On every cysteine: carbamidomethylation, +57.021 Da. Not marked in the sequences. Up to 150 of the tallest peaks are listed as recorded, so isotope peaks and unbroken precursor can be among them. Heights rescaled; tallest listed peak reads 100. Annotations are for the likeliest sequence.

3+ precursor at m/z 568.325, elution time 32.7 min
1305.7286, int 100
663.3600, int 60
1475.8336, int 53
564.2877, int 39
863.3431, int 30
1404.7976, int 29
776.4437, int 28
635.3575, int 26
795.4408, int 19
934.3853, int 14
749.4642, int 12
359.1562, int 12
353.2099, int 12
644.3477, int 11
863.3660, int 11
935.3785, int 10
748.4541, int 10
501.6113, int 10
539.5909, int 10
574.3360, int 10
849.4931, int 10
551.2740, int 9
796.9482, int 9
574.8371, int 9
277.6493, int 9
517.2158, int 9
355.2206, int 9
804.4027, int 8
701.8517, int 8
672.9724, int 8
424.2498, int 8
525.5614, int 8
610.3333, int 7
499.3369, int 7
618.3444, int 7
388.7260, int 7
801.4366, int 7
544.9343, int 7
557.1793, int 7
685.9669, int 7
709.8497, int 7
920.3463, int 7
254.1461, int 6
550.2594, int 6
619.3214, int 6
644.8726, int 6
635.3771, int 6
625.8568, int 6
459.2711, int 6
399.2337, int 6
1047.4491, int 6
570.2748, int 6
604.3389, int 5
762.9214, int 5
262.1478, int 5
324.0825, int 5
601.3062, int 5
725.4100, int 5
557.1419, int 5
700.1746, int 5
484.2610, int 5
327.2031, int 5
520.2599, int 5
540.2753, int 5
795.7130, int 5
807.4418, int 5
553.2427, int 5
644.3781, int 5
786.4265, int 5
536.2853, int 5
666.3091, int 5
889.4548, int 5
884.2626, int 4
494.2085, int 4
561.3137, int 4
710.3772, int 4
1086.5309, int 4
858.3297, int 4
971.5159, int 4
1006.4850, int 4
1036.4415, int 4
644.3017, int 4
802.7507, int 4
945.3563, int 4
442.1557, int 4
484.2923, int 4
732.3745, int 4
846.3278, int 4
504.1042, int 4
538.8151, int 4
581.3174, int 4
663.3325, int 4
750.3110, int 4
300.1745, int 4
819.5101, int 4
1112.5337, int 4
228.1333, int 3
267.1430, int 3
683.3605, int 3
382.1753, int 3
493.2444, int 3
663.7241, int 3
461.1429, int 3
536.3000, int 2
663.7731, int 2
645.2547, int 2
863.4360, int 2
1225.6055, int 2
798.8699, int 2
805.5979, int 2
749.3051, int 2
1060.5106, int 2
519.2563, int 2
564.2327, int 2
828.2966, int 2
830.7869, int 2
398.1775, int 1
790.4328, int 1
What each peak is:
262.1478,y2
538.8151,y9++
574.3360,y10++
1305.7286,y12
1404.7976,y13
1475.8336,y14
795.4408,y15++
228.1333,b2
493.2444,y4-NH3
710.3772,b8-H2O
574.8371,y10++ 13C
Proposed peptide: INAVGTATRPIVFTSR
Estimated confidence: fairly confident, 90%
Runners-up: none found
Elemental formula: C75H127N23O22; Calculated mass: 1701.9526 Da; Explained intensity: 24%; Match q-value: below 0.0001; Protein match: Lipoprotein (CCNA_00169, A0A0H3C5B8); Neutral mass: 1701.953 Da; Residues whose order the peaks leave open: G5-T6, T8-T14, S15-R16

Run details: The sample material stems from Caulobacter vibrioides NA1000. The protease here was trypsin. Mass spectrometer: timsTOF Pro.